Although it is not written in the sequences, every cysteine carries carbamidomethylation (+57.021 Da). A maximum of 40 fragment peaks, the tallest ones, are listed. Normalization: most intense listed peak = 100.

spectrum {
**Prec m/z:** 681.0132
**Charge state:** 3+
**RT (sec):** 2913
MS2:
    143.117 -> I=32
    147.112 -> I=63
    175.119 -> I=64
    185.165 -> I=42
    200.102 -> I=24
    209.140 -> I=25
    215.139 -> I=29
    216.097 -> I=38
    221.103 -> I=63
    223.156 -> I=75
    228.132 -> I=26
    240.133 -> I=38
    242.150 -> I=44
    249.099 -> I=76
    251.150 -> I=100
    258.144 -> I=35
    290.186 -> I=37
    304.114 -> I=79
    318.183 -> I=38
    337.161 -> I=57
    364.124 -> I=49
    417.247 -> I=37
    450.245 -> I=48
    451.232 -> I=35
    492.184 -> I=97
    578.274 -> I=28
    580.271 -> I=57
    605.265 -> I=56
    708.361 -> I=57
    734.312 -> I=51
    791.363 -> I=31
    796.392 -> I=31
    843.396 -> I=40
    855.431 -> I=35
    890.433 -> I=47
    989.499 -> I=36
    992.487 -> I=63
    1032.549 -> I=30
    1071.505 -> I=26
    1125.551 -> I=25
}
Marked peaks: 175.119: y1+ | 451.232: y3+ | 580.271: y4+ | 708.361: y5+ | 855.431: y6+ | 1071.505: y8+ | 796.392: y13++ | 200.102: b2+ | 337.161: b3+ | 450.245: b4+
Best hit: AQHLHQLAADTFKEFER (99%)
Modified residues: none
Calculated monoisotopic mass: 2040.0177 Da
Precursor mass error: +0.0 ppm
Matched intensity: 23%
Bond coverage: 9 of 16
Observed mass: 2040.018 Da
Stretches of unproven order: A1-Q2, H5-A9, D10-T11, F15-E16

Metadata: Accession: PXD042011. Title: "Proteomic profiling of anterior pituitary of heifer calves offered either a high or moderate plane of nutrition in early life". The sample under study is from Bos taurus. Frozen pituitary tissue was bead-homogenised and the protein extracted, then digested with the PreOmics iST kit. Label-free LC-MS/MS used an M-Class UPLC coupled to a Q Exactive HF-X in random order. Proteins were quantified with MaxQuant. Conditions of this sample: material: anterior pituitary; time: 21 weeks of age. enzyme=trypsin. Fragmentation was carried out by HCD.